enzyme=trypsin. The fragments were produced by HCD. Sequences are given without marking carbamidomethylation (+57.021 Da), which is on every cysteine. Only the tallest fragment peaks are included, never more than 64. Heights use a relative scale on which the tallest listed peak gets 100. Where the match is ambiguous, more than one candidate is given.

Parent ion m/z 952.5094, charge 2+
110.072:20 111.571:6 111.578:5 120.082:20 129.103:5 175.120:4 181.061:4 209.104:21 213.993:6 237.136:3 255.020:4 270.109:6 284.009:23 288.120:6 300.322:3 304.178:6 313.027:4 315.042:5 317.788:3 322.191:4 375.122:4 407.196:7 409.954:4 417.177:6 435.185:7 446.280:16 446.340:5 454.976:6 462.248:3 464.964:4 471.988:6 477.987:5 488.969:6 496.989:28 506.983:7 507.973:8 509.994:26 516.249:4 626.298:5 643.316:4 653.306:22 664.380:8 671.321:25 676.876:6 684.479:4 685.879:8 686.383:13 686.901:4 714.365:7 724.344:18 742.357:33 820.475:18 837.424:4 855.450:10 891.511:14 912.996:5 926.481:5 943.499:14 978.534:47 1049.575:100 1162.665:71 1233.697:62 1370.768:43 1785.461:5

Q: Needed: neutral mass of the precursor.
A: Result 1903.004 Da; calc: (m/z − 1.00728) × 2.

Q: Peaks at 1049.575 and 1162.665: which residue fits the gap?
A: Between the peaks lies a gap of 113.090, matching leucine or isoleucine (L/I), for which the residue mass is 113.084.

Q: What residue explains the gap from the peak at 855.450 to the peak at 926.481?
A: gap=71.031; residue=alanine (A); residue mass=71.037

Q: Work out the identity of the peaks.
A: 1049.575 -> y11, 1162.665 -> y12, 1233.697 -> y13, 978.534 -> y10, 1370.768 -> y14, 742.357 -> b7, 671.321 -> b6, 653.306 -> b6-H2O, 209.104 -> int. HA, 110.072 -> imm H, 120.082 -> imm F, 724.344 -> b7-H2O, 820.475 -> y8, 446.280 -> y4, 943.499 -> precursor-H2O 2+, 891.511 -> y9, 855.450 -> b8, 664.380 -> y6, 685.879 -> y14 2+, 714.365 -> a7, 435.185 -> b4, 407.196 -> a4, 417.177 -> b4-H2O, 288.120 -> b3, 270.109 -> b3-H2O, 676.876 -> y14-H2O 2+, 926.481 -> b9, 837.424 -> b8-H2O, 175.120 -> y1, 322.191 -> int. HAI, 516.249 -> b5-H2O, 237.136 -> int. VH

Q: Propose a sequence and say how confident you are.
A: ESAFVHAIASAGVAFAVTR
Match probability: 99%

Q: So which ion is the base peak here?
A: The peak at m/z 1049.575 is assigned to y11, which represents the last 11 residues (ASAGVAFAVTR), charge 1+.

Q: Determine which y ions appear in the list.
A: y1, y4, y6, y8, y9, y10, y11, y12, y13 and y14.

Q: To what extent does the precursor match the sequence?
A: We calculate m/z 952.5049, so the error is +4.8 ppm.

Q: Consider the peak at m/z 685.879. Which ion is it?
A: At m/z 685.879: y14 2+, corresponding to the last 14 residues (HAIASAGVAFAVTR), charge 2+.